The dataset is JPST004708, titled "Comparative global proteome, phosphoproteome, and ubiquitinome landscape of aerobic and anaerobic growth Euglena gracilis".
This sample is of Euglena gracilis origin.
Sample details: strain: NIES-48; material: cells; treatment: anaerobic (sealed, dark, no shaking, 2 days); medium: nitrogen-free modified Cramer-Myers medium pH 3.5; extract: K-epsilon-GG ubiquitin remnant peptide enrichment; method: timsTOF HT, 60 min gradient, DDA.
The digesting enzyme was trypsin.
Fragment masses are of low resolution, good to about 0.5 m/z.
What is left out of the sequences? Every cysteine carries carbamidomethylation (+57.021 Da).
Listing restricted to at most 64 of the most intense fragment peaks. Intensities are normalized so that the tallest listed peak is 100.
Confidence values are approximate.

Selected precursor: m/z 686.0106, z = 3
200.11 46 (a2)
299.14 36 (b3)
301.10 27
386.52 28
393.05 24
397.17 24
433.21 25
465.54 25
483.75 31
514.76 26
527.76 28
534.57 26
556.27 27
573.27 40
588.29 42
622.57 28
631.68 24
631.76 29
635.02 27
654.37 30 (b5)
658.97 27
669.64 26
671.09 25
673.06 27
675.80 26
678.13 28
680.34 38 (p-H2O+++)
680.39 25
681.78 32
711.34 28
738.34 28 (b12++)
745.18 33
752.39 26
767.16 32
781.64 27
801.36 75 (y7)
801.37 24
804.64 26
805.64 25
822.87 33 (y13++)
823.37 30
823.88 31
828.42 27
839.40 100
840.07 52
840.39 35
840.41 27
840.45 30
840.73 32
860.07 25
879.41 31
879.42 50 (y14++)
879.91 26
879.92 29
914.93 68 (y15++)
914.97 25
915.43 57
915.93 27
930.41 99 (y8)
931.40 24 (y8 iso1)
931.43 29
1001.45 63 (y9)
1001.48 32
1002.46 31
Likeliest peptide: NLALK(gg)WNTAEGYESAFK (99%)
PTMs: a diglycine remnant of ubiquitin on K5
Chemical formula: C93H138N24O29
Calculated monoisotopic mass: 2055.0062 Da
Matched intensity: 27%
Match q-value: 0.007